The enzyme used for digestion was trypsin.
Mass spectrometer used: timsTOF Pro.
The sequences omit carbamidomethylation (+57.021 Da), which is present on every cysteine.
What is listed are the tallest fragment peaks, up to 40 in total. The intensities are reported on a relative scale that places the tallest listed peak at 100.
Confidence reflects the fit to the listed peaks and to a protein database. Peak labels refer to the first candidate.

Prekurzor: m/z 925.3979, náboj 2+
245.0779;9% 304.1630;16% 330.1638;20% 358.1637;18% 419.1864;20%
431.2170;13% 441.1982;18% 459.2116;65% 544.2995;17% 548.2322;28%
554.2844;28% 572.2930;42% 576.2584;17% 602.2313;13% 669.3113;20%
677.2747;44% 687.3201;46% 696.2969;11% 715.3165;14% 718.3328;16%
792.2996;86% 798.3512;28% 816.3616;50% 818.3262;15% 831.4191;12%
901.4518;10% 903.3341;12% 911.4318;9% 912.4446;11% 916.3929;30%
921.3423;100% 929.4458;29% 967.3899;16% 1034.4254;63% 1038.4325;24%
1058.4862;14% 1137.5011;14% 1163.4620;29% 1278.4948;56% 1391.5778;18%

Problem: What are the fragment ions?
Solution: 245.0779 internal-DE, 304.1630 y2+, 330.1638 b3+, 419.1864 y3+, 441.1982 b4-H2O+, 459.2116 b4+, 544.2995 a5+, 548.2322 y4+, 554.2844 b5-H2O+, 572.2930 b5+, 669.3113 b6-H2O+, 677.2747 y5+, 687.3201 b6+, 696.2969 y11++, 792.2996 y6+, 798.3512 b7-H2O+, 816.3616 b7+, 818.3262 y13++, 901.4518 a8+, 903.3341 y7-H2O+, 911.4318 b8-H2O+, 916.3929 prec-H2O++, 921.3423 y7+, 929.4458 b8+, 1034.4254 y8+, 1058.4862 b9+, 1163.4620 y9+, 1278.4948 y10+, 1391.5778 y11+

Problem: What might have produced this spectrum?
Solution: TLDELDELEDEEDER (prob. 0.99)

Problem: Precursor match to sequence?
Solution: Compared with the calculated m/z (925.3947), the error amounts to +3.4 ppm.

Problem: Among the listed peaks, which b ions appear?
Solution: b3, b4, b5, b6, b7, b8 and b9.

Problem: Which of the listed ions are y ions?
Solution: y2, y3, y4, y5, y6, y7, y8, y9, y10, y11 and y13.

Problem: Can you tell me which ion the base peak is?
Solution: The ion at m/z 921.3423 is y7+, corresponding to the last 7 residues (EDEEDER), charge 1+.